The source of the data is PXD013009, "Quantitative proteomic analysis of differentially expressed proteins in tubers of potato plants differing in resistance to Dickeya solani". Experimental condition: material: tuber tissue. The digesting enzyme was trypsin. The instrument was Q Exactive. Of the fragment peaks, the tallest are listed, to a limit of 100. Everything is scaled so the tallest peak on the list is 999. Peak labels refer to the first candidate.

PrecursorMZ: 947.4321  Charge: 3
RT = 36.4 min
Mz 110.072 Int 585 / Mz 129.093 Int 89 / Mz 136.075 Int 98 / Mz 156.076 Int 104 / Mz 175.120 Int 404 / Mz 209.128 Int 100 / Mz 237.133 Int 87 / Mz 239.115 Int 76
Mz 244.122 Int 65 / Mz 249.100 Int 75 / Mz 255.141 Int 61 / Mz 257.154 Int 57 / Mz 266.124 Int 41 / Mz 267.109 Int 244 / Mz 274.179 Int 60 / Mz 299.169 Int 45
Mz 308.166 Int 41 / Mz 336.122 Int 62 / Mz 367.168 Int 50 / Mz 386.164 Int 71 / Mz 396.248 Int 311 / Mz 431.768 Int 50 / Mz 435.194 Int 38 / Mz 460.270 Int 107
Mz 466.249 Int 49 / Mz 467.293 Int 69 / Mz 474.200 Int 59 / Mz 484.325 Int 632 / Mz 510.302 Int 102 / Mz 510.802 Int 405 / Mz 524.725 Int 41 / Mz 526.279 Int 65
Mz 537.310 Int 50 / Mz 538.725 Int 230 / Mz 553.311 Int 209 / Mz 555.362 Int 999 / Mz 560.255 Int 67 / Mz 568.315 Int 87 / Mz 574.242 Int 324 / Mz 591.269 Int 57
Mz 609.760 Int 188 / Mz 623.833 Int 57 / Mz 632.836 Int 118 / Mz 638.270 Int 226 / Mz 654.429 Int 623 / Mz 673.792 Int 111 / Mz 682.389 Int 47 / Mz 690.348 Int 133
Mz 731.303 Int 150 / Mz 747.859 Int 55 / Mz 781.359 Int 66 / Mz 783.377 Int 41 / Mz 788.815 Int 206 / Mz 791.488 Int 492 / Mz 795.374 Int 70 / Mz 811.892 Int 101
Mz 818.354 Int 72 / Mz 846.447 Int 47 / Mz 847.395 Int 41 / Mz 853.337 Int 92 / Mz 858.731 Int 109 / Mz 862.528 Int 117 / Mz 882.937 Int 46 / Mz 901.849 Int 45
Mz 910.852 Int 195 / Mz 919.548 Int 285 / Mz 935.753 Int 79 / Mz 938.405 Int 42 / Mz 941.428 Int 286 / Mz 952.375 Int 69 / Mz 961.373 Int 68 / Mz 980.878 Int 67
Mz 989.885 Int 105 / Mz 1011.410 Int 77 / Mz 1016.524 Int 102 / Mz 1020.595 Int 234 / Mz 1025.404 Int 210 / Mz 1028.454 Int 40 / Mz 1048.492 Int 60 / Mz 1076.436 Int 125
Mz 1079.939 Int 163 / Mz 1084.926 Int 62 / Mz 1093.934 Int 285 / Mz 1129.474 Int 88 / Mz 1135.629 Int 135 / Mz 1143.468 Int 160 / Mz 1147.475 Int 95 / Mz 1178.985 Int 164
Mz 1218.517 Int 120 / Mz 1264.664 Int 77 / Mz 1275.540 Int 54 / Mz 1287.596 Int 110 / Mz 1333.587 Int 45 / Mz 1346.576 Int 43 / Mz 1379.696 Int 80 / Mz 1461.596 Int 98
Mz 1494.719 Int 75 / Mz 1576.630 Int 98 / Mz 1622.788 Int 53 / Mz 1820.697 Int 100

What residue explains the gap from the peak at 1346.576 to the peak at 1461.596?
The gap is 115.020, which matches aspartate (D), residue mass 115.027.

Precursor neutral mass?
It comes to 2839.274 Da, via (m/z − 1.00728) × 3.

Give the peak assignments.
175.120 (y1 +R) | 484.325 (y4 +PIV) | 555.362 (y5 +A) | 654.429 (y6 +V) | 791.488 (y7 +H) | 396.248 (y7++) | 862.528 (y8 +A) | 431.768 (y8++) | 919.548 (y9 +G) | 1020.595 (y10 +T) | 510.802 (y10++) | 1135.629 (y11 +D) | 568.315 (y11++) | 1264.664 (y12 +E) | 632.836 (y12++) | 1379.696 (y13 +D) | 690.348 (y13++) | 1494.719 (y14 +D) | 747.859 (y14++) | 783.377 (y15++ +A) | 1622.788 (y16 +G) | 811.892 (y16++) | 882.937 (y18++ +AA) | 1287.596 (y24++) | 858.731 (y24+++) | 267.109 (b2 +HE) | 818.354 (b6) | 474.200 (b7++ +E) | 1076.436 (b8 +E) | 538.725 (b8++) | 1147.475 (b9 +A) | 574.242 (b9++) | 1218.517 (b10 +A) | 609.760 (b10++) | 1275.540 (b11 +G) | 638.270 (b11++) | 1346.576 (b12 +A) | 673.792 (b12++) | 1461.596 (b13 +D) | 731.303 (b13++) | 1576.630 (b14 +D) | 788.815 (b14++) | 853.337 (b15++ +E) | 1820.697 (b16 +D) | 910.852 (b16++) | 961.373 (b17++ +T) | 989.885 (b18++ +G) | 1025.404 (b19++ +A) | 1093.934 (b20++ +H) | 1143.468 (b21++ +V) | 1178.985 (b22++ +A) | 1333.587 (b25++ +PIV) | 467.293 (y4-NH3) | 623.833 (y12-H2O++) | 249.100 (b2-H2O) | 1129.474 (b9-H2O) | 901.849 (b16-H2O++) | 952.375 (b17-H2O++) | 980.878 (b18-H2O++) | 1084.926 (b20-H2O++) | 239.115 (a2) | 941.428 (parent-H2O+++) | 237.133 (int HV) | 266.124 (int GAH) | 110.072 (H immonium)

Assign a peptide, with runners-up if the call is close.
HEHREEEEAAGADDEDTGAHVAPIVR, 0.99